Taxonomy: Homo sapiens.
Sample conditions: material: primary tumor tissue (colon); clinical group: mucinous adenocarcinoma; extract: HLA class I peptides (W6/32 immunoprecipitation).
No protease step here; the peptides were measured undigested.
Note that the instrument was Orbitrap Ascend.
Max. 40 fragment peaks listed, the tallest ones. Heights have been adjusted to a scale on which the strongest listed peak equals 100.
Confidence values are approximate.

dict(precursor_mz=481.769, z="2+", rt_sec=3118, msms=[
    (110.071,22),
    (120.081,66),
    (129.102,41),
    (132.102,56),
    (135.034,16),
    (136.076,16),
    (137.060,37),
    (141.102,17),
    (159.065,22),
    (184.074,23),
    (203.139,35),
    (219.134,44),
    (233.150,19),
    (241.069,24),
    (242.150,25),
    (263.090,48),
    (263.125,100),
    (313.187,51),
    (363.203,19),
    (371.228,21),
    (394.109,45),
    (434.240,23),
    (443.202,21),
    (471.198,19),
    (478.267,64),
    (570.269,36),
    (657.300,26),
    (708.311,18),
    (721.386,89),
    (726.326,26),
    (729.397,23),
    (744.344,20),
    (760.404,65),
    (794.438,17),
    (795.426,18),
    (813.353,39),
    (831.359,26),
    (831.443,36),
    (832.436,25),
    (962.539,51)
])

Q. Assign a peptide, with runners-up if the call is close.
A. APPPAPTQAL (near certain, 99%)

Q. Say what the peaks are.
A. b8 at 760.404; y1 at 132.102; y3-H2O at 313.187; b9 at 831.443; y2 at 203.139; b5 at 434.240; b4 at 363.203; y8 at 794.438; a2 at 141.102